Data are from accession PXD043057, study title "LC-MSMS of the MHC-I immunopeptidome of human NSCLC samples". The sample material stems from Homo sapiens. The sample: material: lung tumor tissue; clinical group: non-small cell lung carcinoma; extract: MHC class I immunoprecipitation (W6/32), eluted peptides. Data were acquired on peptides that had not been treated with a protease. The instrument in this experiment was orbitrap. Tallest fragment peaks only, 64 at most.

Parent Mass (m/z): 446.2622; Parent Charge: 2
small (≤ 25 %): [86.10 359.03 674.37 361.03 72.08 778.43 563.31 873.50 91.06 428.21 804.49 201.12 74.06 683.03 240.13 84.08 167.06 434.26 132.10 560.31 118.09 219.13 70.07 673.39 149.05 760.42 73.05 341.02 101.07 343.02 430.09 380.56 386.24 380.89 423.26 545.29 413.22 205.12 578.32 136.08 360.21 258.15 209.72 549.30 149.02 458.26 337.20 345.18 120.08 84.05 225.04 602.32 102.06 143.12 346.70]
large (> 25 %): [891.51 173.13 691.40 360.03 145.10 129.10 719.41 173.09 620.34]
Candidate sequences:
1. SIKEKSSL | 99%
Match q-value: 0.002 | From protein: TLR adapter interacting with SLC15A4 on the lysosome (TASL, Q9HAI6) | Protein's organism: Homo sapiens | Neutral mass: 890.510 Da | Order taken from the database: K5-S6
Fragment assignments:
ion	m/z
precursor	891.51
a2	173.13
y6	691.40
immonium L/I	86.10
y6-NH3	674.37
y5	563.31
y7	804.49
b2	201.12
immonium K-NH3	84.08
y4	434.26
y1	132.10
y2	219.13
b6	673.39
b7	760.42
int(KEK)	386.24
y5-H2O	545.29
b4	458.26
b6^2+	337.20
int(EKS)	345.18
immonium E-H2O	84.05
immonium E	102.06